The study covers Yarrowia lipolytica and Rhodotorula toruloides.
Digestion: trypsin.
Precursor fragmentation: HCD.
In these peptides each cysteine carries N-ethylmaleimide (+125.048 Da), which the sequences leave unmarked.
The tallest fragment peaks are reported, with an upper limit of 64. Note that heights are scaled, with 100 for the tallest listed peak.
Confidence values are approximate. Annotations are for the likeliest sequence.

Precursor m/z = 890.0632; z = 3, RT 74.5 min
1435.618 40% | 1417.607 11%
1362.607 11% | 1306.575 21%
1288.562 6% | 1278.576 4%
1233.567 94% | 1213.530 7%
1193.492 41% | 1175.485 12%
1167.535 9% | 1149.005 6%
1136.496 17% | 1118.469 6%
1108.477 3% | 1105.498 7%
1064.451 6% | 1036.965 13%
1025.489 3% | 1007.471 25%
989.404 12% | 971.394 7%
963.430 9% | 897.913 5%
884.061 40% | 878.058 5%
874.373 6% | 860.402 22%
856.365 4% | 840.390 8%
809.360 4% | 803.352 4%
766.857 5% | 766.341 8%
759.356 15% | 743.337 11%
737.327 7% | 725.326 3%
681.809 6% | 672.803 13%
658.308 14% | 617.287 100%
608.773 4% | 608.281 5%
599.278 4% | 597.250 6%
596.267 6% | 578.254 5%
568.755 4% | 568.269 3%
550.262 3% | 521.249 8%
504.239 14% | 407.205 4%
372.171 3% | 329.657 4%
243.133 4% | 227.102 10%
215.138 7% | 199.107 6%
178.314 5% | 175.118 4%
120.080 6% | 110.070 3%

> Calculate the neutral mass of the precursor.
2667.168 Da, which is the difference m/z − 1.00728 multiplied by 3.

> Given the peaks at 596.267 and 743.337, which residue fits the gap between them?
Gap of 147.070 observed, consistent with residue mass 147.068 for phenylalanine (F).

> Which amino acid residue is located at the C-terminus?
The residue is arginine (R).

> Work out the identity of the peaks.
175.118 → y1
407.205 → y3
521.249 → y4
658.308 → y5
329.657 → y5++
759.356 → y6
860.402 → y7
1007.471 → y8
504.239 → y8++
568.755 → y9++
1233.567 → y10
617.287 → y10++
1362.607 → y11
681.809 → y11++
766.857 → y13++
840.390 → y14++
897.913 → y15++
963.430 → y16++
1036.965 → y17++
1105.498 → y18++
1149.005 → y19++
766.341 → y19+++
1213.530 → y20++
809.360 → y20+++
243.133 → b2
372.171 → b3
596.267 → b5
743.337 → b6
874.373 → b7
989.404 → b8
1193.492 → b10
597.250 → b10++
1306.575 → b11
1435.618 → b12
608.281 → y10-H2O++
608.773 → y10-NH3++
672.803 → y11-H2O++
578.254 → b5-H2O
725.326 → b6-H2O
856.365 → b7-H2O
971.394 → b8-H2O
1118.469 → b9-H2O
1175.485 → b10-H2O
1288.562 → b11-H2O
1417.607 → b12-H2O
215.138 → a2
568.269 → a5
1278.576 → a11
884.061 → prec-H2O+++
199.107 → int(EP-CO)
227.102 → int(EP)
110.070 → H immonium
120.080 → F immonium

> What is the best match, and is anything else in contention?
1) EIESHFMDFGLEPEFTTHNTMR (99%)